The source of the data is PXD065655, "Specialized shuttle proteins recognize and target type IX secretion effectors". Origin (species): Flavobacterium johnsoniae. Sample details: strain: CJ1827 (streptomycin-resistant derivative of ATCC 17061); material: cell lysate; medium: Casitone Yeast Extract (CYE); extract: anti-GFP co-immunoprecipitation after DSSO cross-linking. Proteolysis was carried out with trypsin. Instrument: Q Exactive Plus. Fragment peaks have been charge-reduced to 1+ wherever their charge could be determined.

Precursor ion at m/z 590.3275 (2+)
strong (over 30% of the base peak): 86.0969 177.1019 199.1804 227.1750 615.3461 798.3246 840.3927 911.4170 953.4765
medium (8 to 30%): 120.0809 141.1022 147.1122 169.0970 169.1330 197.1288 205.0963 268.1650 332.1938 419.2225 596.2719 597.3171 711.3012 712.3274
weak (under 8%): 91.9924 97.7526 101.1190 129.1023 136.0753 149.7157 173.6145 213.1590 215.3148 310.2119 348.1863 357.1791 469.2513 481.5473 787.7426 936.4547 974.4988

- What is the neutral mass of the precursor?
  Neutral mass: 1178.640 Da; formula: (m/z − 1.00728) × 2.

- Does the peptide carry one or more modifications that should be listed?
  Modifications to report: none.

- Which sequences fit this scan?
  ILLGADQHNAK
Reliability: secure, 99%

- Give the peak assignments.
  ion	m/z
Imm-L/I	86.0969
y1-H2O+	129.1023
y1+	147.1122
a2+	199.1804
b2+	227.1750
y3+	332.1938
y4+	469.2513
y8+	840.3927
y9-NH3+	936.4547
y9+	953.4765

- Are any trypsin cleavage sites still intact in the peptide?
  Missed cleavages: none.

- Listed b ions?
  b2.

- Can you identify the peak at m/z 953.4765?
  m/z 953.4765 is y9+: the last 9 residues (LGADQHNAK), charge 1+.